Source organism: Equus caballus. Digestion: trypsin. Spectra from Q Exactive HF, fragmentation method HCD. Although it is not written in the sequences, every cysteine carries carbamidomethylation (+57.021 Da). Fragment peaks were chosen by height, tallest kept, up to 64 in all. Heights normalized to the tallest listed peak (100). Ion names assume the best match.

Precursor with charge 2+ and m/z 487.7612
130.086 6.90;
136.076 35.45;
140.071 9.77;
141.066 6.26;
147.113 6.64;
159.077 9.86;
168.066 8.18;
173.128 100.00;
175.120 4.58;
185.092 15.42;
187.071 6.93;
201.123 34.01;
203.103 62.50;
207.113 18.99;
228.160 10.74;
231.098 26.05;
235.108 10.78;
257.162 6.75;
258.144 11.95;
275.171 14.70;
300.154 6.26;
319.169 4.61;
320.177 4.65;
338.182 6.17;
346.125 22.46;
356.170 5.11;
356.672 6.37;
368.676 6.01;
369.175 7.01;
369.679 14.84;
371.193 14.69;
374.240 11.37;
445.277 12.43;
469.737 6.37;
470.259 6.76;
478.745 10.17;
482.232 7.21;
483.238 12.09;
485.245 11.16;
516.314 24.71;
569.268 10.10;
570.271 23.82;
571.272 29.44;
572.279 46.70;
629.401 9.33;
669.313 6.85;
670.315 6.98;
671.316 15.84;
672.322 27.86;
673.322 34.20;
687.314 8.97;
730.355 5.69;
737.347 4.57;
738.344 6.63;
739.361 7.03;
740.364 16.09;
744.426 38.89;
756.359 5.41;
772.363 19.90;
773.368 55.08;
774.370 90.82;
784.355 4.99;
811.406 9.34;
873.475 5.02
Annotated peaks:
ion	m/z
y1	147.113
y2	275.171
y3	374.240
y4	445.277
y5	516.314
y6	629.401
y7	744.426
y8	873.475
b2	231.098
b3	346.125
y1-NH3	130.086
y2-H2O	257.162
y2-NH3	258.144
a2	203.103
int DIA	300.154
int DIAA	371.193
Proposed sequence: TEDIAAVQK (firm)
Mods: none
Elemental formula: C41H71N11O16
Calculated monoisotopic mass: 973.5080 Da
Precursor error: -0.2 ppm
Explained intensity: 26%
Cleavages seen: 8 of 8
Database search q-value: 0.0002
Species: Equus caballus
Measured neutral mass: 973.508 Da
Residues the ladder does not order: none